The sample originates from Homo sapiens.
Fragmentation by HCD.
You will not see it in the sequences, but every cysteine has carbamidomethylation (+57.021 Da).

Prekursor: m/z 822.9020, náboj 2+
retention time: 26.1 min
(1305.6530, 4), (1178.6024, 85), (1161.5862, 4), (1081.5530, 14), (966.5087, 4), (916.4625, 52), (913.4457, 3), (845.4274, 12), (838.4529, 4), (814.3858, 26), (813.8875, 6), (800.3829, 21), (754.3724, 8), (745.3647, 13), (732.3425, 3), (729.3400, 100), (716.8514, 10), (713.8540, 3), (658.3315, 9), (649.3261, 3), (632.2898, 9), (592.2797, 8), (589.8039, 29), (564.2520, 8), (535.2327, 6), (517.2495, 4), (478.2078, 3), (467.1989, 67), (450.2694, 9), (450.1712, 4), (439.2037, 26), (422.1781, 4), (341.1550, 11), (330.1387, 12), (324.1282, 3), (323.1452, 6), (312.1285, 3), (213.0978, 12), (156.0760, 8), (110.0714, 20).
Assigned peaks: 729.3400 -> y7, 1178.6024 -> y12, 467.1989 -> b4, 916.4625 -> b9, 589.8039 -> y12²⁺, 814.3858 -> precursor-NH3²⁺, 439.2037 -> a4, 800.3829 -> y8, 110.0714 -> immonium H, 1081.5530 -> y11, 745.3647 -> b15²⁺, 330.1387 -> b3, 845.4274 -> b8, 213.0978 -> y2, 341.1550 -> y3, 716.8514 -> b14²⁺, 632.2898 -> y6, 658.3315 -> y13²⁺, 450.2694 -> internal PPALA, 564.2520 -> b5, 156.0760 -> y1, 535.2327 -> y5, 813.8875 -> precursor-H2O²⁺, 323.1452 -> y3-H2O, 450.1712 -> b4-NH3, 517.2495 -> internal PPGHQ, 1161.5862 -> y12-NH3, 732.3425 -> b7, 913.4457 -> y9, 478.2078 -> y4, 713.8540 -> y14-NH3²⁺, 324.1282 -> y3-NH3, 312.1285 -> b3-H2O
Top hit: NSQHPPALAPPGHQGH
ID confidence: 99%
Runners-up: none in contention
Modified residues: none | Molecular formula: C71H105N25O21 | Precursor error: -1.4 ppm | Intensity explained: 95% | Source protein: Zinc transporter ZIP5 (SLC39A5, Q6ZMH5) | Taxon: Homo sapiens | Residues the ladder does not order: N1-Q3, P6-A7